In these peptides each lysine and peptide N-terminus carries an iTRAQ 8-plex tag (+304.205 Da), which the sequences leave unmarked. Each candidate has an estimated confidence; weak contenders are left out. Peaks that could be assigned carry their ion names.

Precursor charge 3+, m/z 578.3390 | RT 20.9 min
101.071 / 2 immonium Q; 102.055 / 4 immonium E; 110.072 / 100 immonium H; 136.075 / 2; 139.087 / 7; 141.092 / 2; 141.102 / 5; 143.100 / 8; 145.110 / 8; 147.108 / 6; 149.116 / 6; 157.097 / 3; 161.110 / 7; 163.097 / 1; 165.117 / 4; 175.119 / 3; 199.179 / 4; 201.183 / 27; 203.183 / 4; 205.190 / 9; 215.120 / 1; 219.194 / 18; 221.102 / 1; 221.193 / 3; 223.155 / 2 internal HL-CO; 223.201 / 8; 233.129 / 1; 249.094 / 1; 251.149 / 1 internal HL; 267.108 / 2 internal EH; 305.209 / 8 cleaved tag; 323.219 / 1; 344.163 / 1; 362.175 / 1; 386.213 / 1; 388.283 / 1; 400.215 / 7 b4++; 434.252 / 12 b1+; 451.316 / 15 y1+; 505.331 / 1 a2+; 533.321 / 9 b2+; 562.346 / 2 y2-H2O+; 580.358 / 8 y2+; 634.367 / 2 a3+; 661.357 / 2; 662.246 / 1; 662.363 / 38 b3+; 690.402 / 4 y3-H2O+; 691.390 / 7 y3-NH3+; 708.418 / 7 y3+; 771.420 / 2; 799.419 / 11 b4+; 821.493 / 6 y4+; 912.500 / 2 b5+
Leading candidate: EVEHLIQEK (0.99)
Modifications: only the fixed ones | Molecular formula: C63[13C]14H129N19[15N]2O23 | Calculated mass: 1731.9981 Da | Explained intensity: 62% | Cleavages seen: 8 of 8 | From protein: Creatine kinase U-type, mitochondrial (A0A3Q1FIJ3) | Species: Acanthochromis polyacanthus | Observed mass: 1731.995 Da

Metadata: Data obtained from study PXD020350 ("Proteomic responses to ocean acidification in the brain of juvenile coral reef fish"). The sample was taken from Acanthochromis polyacanthus. Conditions of this sample: material: whole brain; time: juvenile, 5 weeks old; extract: protein, tryptic peptides, SCX fractionated; mixed channels: control and elevated CO2 (short-term, long-term, inter-generational) for sensitive and tolerant parental phenotypes. The digesting enzyme was trypsin. Acquired on Q Exactive HF.